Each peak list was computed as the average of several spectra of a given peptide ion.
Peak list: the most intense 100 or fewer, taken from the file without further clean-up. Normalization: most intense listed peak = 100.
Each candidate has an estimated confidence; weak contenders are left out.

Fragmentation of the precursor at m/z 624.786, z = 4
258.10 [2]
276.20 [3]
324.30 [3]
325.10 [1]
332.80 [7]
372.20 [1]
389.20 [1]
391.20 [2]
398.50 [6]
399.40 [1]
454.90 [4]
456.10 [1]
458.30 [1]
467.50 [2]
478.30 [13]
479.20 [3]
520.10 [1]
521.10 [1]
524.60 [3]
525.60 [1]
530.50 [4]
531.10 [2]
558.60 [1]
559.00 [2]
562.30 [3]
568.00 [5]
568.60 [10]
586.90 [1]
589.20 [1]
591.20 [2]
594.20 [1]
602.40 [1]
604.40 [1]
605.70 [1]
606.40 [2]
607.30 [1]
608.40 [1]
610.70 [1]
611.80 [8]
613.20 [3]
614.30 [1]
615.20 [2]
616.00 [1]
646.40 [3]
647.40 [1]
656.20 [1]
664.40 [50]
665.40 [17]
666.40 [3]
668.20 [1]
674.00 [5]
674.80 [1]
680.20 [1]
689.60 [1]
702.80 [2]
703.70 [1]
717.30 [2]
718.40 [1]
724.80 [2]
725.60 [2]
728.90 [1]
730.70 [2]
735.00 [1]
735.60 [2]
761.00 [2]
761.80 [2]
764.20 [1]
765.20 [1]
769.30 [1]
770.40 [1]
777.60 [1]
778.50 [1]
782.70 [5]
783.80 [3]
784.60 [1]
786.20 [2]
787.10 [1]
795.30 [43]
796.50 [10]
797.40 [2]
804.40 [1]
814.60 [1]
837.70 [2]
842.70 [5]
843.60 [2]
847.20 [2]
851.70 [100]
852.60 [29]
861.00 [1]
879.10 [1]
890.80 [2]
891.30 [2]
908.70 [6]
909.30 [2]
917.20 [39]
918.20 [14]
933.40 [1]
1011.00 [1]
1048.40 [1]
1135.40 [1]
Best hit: YMHVWSEDSKPVELMWSDEK (0.99)
Share of listed intensity explained: 60%
Backbone bonds with an ion: 8 of 19
From protein: Alpha-1B-glycoprotein (A1bg, Q9EPH1)
Residues: 299-318
Protein's organism: Rattus norvegicus
Residues the ladder does not order: Y1-W5, S6-E7, S9-V12, E13-L14, S17-D18, E19-K20
Explained peaks:
- y2, 276.20
- y5^2+, 332.80
- y4, 478.30
- y4 isotope, 479.20
- b15^3+, 611.80
- y5-H2O, 646.40
- y5-H2O isotope, 647.40
- y5, 664.40
- y5 isotope, 665.40
- b5, 717.30
- b5 isotope, 718.40
- y12^2+, 724.80
- b12^2+, 730.70
- y13^2+, 782.70
- y6 or b13^2+, 795.30
- b14^2+, 851.70
- b15^2+, 917.20

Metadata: Sampled organism(s): Rattus norvegicus. The method of fragmentation was CID. Fragments were measured at unit resolution, so match them within 0.5 m/z.